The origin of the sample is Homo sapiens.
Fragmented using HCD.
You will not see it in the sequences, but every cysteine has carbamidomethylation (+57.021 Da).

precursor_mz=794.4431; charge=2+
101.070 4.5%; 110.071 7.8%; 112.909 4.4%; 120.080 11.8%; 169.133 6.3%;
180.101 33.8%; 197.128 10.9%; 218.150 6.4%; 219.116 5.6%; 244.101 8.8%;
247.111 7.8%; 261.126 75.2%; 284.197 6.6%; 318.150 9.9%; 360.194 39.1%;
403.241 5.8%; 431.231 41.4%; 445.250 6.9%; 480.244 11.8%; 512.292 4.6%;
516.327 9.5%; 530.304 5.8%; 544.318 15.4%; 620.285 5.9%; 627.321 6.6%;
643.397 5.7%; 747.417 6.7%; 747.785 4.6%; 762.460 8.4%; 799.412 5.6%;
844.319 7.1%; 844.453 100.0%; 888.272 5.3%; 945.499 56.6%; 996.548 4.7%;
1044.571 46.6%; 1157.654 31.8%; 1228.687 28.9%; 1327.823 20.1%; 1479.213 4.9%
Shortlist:
  LM[+15.9949]VALVTPPAVFDAK | 99%
Modifications: oxidation on M2
Chemical formula: C74H122N16O20S
Calculated monoisotopic mass: 1586.8742 Da
Precursor mass error: -1.6 ppm
Intensity explained: 73%
Backbone bonds with an ion: 8 of 14
From protein: Annexin A3 (ANXA3, P12429)
Residues: 83-97
Protein's organism: Homo sapiens
Precursor neutral mass: 1586.872 Da
Explained peaks: [(120.080, "immonium F"), (197.128, "b2-CH4SO"), (218.150, "y2"), (219.116, "internal M[+15.9949]V-CO"), (247.111, "internal M[+15.9949]V"), (261.126, "b2"), (284.197, "internal VAL"), (318.150, "internal M[+15.9949]VA"), (360.194, "b3"), (431.231, "b4"), (480.244, "y4"), (544.318, "b5"), (844.453, "y8"), (945.499, "y9"), (1044.571, "y10"), (1157.654, "y11"), (1228.687, "y12")]